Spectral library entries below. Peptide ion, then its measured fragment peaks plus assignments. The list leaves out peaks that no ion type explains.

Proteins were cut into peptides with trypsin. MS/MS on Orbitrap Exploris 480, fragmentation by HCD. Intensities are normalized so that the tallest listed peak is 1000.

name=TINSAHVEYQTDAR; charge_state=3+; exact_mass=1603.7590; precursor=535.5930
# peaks
1118.5247 <82> [y9], 981.4615 <203> [y8], 882.3907 <244> [y7], 753.3524 <116> [y6],
695.8231 <103> [y12++], 559.7654 <89> [y9++], 410.1765 <109> [int. NSAH], 301.1868 <158> [a3],
246.1556 <307> [y2], 215.1388 <191> [b2], 187.1437 <1000> [a2], 175.1186 <439> [y1],
136.0753 <452> [Imm-Y], 110.0710 <433> [Imm-H]
Chance of being right: 99%

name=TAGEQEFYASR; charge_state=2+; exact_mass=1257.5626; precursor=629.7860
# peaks
1086.4794 <793> [y9], 900.4156 <521> [y7], 883.3878 <214> [y7-NH3], 772.3594 <440> [y6],
643.3164 <465> [y5], 496.2497 <360> [y4], 333.1873 <274> [y3], 258.1073 <191> [int. AGE],
230.1131 <273> [b3], 175.1186 <466> [y1], 173.0914 <609> [b2], 155.0808 <291> [b2-H2O],
145.0965 <1000> [a2], 136.0750 <504> [Imm-Y], 120.0802 <275> [Imm-F]
Chance of being right: 99%

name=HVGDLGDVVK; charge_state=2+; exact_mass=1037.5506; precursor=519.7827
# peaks
901.4974 <157> [y9], 802.4286 <254> [y8], 793.3854 <213> [b8], 765.3925 <70> [a8],
694.3126 <309> [b7], 630.3862 <64> [y6], 246.1815 <139> [y2], 237.1340 <359> [b2],
209.1391 <587> [a2], 147.1124 <479> [y1], 130.0861 <263> [y1-NH3], 129.1019 <1000> [y1-H2O],
110.0709 <858> [Imm-H]
Chance of being right: 99%

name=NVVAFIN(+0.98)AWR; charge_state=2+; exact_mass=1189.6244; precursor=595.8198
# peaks
977.5153 <365> [y8], 878.4435 <333> [y7], 807.4183 <146> [y6], 660.3439 <122> [y5],
547.2558 <233> [y4], 432.2325 <475> [y3], 313.1861 <160> [b3], 261.1586 <177> [int. FI],
233.1635 <221> [int. FI-CO], 229.1191 <109> [int. IN(+0.98)], 214.1174 <444> [b2], 201.1223 <226> [int. IN(+0.98)-CO],
186.1228 <843> [a2], 175.1181 <415> [y1], 171.1120 <86> [int. VA], 159.0912 <231> [Imm-W],
158.0922 <122> [y1-NH3], 143.1176 <174> [int. VA-CO], 120.0802 <1000> [Imm-F]
Chance of being right: 99%